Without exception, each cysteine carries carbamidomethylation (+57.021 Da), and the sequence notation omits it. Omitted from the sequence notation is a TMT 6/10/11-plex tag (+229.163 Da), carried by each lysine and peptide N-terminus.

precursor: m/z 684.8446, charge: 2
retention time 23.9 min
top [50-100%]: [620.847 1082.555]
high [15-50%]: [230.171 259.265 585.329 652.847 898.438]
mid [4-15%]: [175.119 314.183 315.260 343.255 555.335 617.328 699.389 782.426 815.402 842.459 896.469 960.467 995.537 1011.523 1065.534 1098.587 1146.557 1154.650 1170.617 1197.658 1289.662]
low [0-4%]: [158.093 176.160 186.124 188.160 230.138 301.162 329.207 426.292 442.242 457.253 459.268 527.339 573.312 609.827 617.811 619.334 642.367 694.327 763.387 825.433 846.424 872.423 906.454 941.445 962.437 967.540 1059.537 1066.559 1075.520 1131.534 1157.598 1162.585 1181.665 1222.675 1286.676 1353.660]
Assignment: LM(ox)ESGM(ox)NVAR
Probability: 90%
Lower-ranked matches: n/a
Mods: oxidation on M2 and oxidation on M6
Calculated monoisotopic mass: 1367.6740 Da
Mass error: +0.5 ppm
Intensity explained: 23%
Source protein: Pyruvate kinase (pyk, P80885)
Residues: 23-32
Species: Bacillus subtilis
Measured neutral mass: 1367.675 Da
Marked peaks:
| m/z | ion |
|---|---|
| 175.119 | y1 |
| 459.268 | y4 |
| 343.255 | b1 |
| 619.334 | b3 |
| 763.387 | b5 |
| 158.093 | y1-NH3 |
| 442.242 | y4-NH3 |
| 815.402 | y8-CH4SO |
| 962.437 | y9-CH4SO |
| 426.292 | b2-CH4SO |
| 555.335 | b3-CH4SO |
| 642.367 | b4-CH4SO |
| 699.389 | b5-CH4SO |
| 846.424 | b6-CH4SO |
| 960.467 | b7-CH4SO |
| 1059.537 | b8-CH4SO |
| 315.260 | a1 |
| 652.847 | parent-CH4SO++ |
| 230.171 | cleaved tag |

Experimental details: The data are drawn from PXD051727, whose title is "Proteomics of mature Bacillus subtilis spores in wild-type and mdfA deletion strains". Sample organism: Bacillus subtilis PY79. Recorded for this sample: strain: PY79; material: mature spores; extract: high pH reversed-phase peptide fraction; fraction: 2. The digest was prepared with trypsin. Acquired on Orbitrap Fusion.